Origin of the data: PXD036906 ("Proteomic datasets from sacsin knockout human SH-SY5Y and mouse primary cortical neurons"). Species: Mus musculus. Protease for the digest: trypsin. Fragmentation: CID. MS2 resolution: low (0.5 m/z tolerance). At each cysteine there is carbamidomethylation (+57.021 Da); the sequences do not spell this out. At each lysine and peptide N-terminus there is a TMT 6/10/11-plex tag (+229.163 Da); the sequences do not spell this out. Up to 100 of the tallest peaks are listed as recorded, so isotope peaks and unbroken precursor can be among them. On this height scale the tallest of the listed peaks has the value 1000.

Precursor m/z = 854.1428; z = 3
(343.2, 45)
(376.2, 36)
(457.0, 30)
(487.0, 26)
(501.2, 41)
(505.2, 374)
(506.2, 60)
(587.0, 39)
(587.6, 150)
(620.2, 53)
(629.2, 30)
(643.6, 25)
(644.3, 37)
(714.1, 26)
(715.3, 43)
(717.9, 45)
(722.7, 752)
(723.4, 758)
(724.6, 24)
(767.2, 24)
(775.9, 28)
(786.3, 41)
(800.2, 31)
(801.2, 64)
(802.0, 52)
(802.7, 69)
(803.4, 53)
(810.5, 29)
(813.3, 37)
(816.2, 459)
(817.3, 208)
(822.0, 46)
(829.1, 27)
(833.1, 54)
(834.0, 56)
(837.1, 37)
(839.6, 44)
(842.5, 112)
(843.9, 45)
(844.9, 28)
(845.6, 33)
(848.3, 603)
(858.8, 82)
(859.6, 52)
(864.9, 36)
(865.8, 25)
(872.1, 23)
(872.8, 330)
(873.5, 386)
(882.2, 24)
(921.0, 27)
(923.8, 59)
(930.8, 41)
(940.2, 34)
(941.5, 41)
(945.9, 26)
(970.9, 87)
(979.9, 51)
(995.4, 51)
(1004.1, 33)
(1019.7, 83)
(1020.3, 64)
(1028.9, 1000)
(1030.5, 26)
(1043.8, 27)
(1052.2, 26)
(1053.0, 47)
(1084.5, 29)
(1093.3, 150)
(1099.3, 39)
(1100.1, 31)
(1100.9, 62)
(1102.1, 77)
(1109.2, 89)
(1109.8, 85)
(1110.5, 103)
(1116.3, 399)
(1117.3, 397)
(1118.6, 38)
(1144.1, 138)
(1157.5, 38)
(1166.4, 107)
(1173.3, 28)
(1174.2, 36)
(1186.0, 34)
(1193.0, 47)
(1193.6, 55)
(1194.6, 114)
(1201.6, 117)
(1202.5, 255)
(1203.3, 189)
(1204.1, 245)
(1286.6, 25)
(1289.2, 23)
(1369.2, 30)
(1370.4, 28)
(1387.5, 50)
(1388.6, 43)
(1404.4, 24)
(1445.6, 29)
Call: INNGSSQADGTLKPVDEK
Reliability: confident
Other contenders: nothing close
Molecular formula: C101[13C]12H189N26[15N]3O37; Calculated mass: 2559.4113 Da; Mass error: -1.8 ppm; Explained intensity: 49%; Bond coverage: 11 of 17; Organism: Mus musculus; Observed mass: 2559.407 Da; Order not shown by the fragments: G4-S5, S6-D9, P14-V15
Explained peaks:
- y1+, 376.2
- y2+, 505.2
- y3+, 620.2
- y5+, 816.2
- y7+, 1286.6
- y9++, 722.7
- y15++, 995.4
- y17++, 1109.2
- b1+, 343.2
- b5+, 715.3
- b9+, 1116.3
- b10+, 1173.3
- b12+, 1387.5
- b13++, 873.5
- b15++, 970.9
- b16++, 1028.9
- b17++, 1093.3
- b16-H2O++, 1019.7
- b10++ or y6++, 587.6
- precursor-H2O+++, 848.3
- y2+ isotope, 506.2
- y5+ isotope, 817.3
- b12+ isotope, 1388.6